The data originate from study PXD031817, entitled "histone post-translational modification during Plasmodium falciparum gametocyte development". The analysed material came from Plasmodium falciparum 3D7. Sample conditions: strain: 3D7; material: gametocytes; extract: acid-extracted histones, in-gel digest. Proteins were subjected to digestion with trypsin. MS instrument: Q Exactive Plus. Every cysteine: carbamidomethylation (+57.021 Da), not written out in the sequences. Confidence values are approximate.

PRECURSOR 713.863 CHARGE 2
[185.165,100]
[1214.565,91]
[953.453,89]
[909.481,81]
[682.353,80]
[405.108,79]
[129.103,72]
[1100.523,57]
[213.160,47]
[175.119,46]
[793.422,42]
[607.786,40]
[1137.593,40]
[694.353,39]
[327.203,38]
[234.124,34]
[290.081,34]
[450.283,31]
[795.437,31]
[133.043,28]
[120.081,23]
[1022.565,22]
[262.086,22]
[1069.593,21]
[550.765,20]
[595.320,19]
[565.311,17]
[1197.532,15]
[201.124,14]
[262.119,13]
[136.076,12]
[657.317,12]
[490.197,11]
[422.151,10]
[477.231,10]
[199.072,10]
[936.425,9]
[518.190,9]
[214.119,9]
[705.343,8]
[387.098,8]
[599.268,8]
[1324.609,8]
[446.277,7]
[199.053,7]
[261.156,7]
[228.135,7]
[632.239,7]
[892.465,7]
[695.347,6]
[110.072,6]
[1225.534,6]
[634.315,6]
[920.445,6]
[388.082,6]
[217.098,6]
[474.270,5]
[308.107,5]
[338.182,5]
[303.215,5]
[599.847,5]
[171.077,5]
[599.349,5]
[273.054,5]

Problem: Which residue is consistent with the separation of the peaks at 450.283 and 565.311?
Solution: The match is aspartate (D): gap 115.028, residue mass 115.027.

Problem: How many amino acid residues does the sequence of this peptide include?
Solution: 11 amino acid residues.

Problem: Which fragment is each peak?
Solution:
- a2, 185.165
- y9, 1214.565
- y7, 953.453
- y8, 1100.523
- b2, 213.160
- y1, 175.119
- y6, 793.422
- y9(2+), 607.786
- y5, 694.353
- b3, 327.203
- internal NF-CO, 234.124
- y3, 450.283
- immonium C(cam), 133.043
- immonium F, 120.081
- y8(2+), 550.765
- y4, 565.311
- y9-NH3, 1197.532
- internal NF, 262.119
- y10(2+), 657.317
- internal NFC, 422.151
- y7(2+), 477.231
- y7-NH3, 936.425
- internal VN, 214.119
- prec-NH3(2+), 705.343
- y9-NH3(2+), 599.268
- a4, 446.277
- b4, 474.270
- internal FC, 308.107
- y2, 303.215

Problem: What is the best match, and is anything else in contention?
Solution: LVNFCVEDFKR, secure, 99%

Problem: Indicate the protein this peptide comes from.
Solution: Heat shock 70 kDa protein (P11144), residues 249 to 259.

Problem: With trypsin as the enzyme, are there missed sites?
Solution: 1, on the C-terminal side of K10.